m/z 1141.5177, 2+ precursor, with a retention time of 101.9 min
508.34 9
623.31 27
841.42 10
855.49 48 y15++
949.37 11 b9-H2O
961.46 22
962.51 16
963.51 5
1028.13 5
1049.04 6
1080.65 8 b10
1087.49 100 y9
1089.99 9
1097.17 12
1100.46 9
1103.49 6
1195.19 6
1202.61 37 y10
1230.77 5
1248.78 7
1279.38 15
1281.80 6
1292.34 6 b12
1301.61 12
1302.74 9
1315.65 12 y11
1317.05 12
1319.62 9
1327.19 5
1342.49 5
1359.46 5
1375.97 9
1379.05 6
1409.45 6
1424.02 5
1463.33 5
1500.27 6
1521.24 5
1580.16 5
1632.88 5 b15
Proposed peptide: C[Pyro-carbamidomethyl]ADDQPPSILDPPDQVQFEK
Certainty: outside chance, 35%
Runners-up: another sequence or form - favoured, 65%
Precursor neutral mass: 2281.021 Da

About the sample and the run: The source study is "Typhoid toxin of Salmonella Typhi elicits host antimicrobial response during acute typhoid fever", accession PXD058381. Sample from Homo sapiens. Recorded for this sample: material: blood plasma, immunodepleted of 14 abundant proteins. Protease: trypsin. Fragmentation by CID; spectra measured on LTQ Orbitrap Elite. Fragments were measured at unit resolution, so match them within 0.5 m/z.